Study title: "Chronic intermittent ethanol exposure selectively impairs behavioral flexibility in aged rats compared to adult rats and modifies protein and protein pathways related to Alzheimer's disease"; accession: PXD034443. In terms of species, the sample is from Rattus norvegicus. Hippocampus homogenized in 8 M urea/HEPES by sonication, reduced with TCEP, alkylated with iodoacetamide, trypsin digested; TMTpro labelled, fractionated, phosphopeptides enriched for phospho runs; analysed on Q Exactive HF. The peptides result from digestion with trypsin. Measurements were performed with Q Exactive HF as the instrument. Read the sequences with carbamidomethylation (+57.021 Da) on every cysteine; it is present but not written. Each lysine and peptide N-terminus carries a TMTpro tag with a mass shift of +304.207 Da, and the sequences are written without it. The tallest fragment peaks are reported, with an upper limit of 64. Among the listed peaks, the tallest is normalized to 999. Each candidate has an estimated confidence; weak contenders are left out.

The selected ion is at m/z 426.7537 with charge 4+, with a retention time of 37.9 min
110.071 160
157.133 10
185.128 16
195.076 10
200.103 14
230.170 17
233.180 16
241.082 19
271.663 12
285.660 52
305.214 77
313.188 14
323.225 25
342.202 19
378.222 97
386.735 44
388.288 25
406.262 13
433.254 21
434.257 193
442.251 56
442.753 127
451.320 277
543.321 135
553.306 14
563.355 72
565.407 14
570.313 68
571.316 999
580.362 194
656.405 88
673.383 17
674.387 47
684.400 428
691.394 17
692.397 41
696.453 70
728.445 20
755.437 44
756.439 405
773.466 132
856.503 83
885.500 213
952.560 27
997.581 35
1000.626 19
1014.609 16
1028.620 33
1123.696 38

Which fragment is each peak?
y1 (451.32), y2 (580.36), b1 (434.26), b2 (571.32), b3 (684.40), b4 (755.44), b4²⁺ (378.22), b5²⁺ (442.25), y3-NH3 (691.39), b2-H2O (553.31), a1 (406.26), a2 (543.32), a3 (656.41), internal LA-CO (157.13), internal LA (185.13), internal AQ (200.10), internal LAQ (313.19), imm H (110.07), intact tag (305.21)

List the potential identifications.
1. EHLAQLQEK | high, 99%

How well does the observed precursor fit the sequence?
The calculated value is m/z 426.7539, and the resulting error is -0.4 ppm.